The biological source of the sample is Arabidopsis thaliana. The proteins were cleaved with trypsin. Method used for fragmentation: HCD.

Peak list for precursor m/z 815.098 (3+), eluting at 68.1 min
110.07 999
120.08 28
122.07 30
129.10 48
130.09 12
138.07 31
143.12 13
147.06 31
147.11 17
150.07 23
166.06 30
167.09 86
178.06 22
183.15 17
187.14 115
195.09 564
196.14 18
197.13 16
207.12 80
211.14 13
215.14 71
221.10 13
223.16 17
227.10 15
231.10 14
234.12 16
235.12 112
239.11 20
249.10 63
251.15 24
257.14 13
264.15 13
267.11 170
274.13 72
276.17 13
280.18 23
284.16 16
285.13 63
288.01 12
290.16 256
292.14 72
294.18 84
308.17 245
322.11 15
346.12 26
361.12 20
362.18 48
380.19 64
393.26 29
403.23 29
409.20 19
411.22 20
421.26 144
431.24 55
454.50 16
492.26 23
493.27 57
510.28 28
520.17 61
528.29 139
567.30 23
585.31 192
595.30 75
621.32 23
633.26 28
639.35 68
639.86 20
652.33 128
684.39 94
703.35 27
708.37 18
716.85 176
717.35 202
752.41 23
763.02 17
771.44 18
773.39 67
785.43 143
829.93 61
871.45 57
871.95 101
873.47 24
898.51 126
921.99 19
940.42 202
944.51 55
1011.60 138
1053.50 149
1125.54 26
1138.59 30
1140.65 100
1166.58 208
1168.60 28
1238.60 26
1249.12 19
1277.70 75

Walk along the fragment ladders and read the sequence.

The precursor at m/z 815.098 with charge 3+ has a neutral mass of 2442.272 Da.

y ions, from the C-terminus, starting at water plus a proton (19.018):
y1 147.11: +128.09 = K
y2 294.18: +147.07 = F
y3 431.24: +137.06 = H
y4 528.29: +97.05 = P
y5 585.31: +57.02 = G
y6 684.39: +99.08 = V
y7 785.43: +101.04 = T
y8 898.51: +113.08 = L/I
y9 1011.60: +113.09 = L/I
y10 1140.65: +129.05 = E
y11 1277.70: +137.05 = H
The whole peptide (MH+) lies 1165.58 above the last y ion, matching an unresolved gap

The b series is read from the N-terminus and starts from a proton (1.007):
b2 195.09: +194.08 = possibly G + H
b3 308.17: +113.08 = L/I
b4 421.26: +113.09 = L/I
b? 595.30: +174.04 = an unresolved gap
b? 940.42: +345.12 = an unresolved gap
b? 1053.50: +113.08 = L/I
b? 1166.58: +113.08 = L/I

These steps get as far as [194.08]LL[174.04][345.12]LLHELLTVGPHFK, leaving the gaps open. Each L may be isoleucine.

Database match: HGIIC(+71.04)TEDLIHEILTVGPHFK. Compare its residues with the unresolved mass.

Gap 194.08 -> HG (194.080)
Gap 174.04 -> C(+71.04) (174.046)
Gap 345.12 -> TED (345.117)
Its calculated mass is 2442.273 Da, and the precursor gives 2442.272.

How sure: good
Fragment ions: imm. H 110.07 | b2+ 195.09 | b3-H2O+ 290.16 | b3+ 308.17 | b10+ 1166.58 | b12++ 13C 717.35 | b8+ 940.42 | y5+ 585.31 | b12++ 716.85 | int. HE 267.11 | b9+ 1053.50 | b4+ 421.26 | y7+ 785.43 | y4+ 528.29 | y9+ 1011.60 | b11++ 652.33 | y8+ 898.51 | int. LT-CO 187.14 | int. PH 235.12 | b15-H2O++ 13C 871.95 | y10+ 1140.65 | y6+ 684.39 | a2+ 167.09 | y2+ 294.18 | int. PH-CO 207.12 | b5+ 595.30 | y11+ 1277.70 | int. GPH 292.14 | int. LT 215.14 | y11++ 639.35 | b13++ 773.39 | int. IHE 380.19 | int. HE-H2O 249.10 | int. HF 285.13 | int. C(+71.04)TED 520.17 | b14++ 829.93 | b15-H2O++ 871.45 | int. LIHE 493.27 | y3+ 431.24 | y1-H2O+ 129.10 | int. IHE-H2O 362.18 | a10+ 1138.59 | a4+ 393.26 | y4-H2O+ 510.28 | imm. F 120.08 | int. TED 346.12 | int. IH 251.15 | a3+ 280.18 | int. HE-CO 239.11 | y1+ 147.11 | int. IH-CO 223.16 | int. LT-H2O 197.13 | int. TE 231.10 | y2-H2O+ 276.17 | y1-NH3+ 130.09